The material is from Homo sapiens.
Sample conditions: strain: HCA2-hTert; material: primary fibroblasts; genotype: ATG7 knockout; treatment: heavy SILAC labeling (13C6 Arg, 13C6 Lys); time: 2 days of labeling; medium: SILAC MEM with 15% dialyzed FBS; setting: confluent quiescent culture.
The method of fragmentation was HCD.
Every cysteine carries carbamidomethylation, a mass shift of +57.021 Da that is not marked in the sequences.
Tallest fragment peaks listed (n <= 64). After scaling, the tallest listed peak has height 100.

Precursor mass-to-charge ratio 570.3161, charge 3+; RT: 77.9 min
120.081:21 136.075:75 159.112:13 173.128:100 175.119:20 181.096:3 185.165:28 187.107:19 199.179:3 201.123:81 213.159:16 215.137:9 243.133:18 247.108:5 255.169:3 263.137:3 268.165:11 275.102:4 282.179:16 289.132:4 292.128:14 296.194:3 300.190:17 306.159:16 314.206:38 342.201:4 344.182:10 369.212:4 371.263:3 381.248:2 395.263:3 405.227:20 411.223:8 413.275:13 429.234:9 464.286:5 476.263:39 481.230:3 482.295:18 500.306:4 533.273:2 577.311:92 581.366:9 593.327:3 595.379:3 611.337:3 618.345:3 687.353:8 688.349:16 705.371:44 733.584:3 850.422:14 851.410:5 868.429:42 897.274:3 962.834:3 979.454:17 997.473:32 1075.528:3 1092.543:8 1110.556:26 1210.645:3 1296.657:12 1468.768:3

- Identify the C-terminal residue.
  The residue is arginine (R).

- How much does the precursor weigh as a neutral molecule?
  Computed: 1707.926 Da. Method: (m/z − 1.00728) × 3.

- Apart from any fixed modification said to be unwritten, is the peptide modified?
  Nope.

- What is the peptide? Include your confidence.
  SLLVSVLEYQTAVMR
Est. probability: 0.99

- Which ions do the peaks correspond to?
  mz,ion
173.128,a2
577.311,y5
201.123,b2
136.075,imm Y
705.371,y6
868.429,y7
476.263,y4
314.206,b3
997.473,y8
185.165,int LV-CO
1110.556,y9
405.227,y3
175.119,y1
187.107,int VS
243.133,int LE
482.295,b5-H2O
300.190,int LVS
979.454,y8-H2O
282.179,int LVS-H2O
213.159,int LV
688.349,y6-NH3
306.159,y2
850.422,y7-H2O
292.128,int YQ
159.112,int VS-CO
413.275,b4
1296.657,y11
344.182,y6-H2O^2
429.234,int SVLE
581.366,b6-H2O
215.137,int LE-CO
1092.543,y9-H2O
687.353,y6-H2O
851.410,y7-NH3
289.132,y2-NH3
342.201,int VLE
500.306,b5
395.263,b4-H2O
296.194,b3-H2O

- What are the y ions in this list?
  y1, y2, y3, y4, y5, y6, y7, y8, y9 and y11.

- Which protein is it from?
  Coatomer subunit beta' (COPB2, P35606), residues 586 to 600.

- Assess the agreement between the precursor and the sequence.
  Error in ppm: +2.1 (calculated m/z 570.3149).

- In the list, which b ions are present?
  b2, b3, b4 and b5.